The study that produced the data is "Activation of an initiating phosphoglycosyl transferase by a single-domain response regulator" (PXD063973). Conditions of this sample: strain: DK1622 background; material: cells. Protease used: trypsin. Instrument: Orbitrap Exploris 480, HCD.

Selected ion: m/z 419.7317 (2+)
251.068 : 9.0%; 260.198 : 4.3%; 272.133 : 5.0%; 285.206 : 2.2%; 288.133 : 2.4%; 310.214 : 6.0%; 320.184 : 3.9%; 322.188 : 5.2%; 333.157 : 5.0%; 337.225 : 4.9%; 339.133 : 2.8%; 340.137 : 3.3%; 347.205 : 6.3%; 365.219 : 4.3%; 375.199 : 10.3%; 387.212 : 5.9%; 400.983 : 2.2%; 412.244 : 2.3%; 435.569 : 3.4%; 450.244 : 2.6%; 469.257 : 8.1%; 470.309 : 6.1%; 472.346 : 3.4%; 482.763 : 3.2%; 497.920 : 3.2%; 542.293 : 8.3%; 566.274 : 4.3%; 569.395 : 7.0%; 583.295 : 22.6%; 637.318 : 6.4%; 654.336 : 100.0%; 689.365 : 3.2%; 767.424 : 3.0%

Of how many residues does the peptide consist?
7 residues in total.

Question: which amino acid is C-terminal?
Residue: arginine (R).

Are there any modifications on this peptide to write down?
Negative.

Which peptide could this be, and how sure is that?
ALANFFR
Est. probability: 99%

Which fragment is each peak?
322.188 y2; 333.157 int(ANF); 469.257 y3; 566.274 y4-NH3; 583.295 y4; 654.336 y5; 767.424 y6

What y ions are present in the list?
y2, y3, y4, y5 and y6.

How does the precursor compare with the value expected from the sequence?
The expected m/z is 419.7321, making the error -1.0 ppm.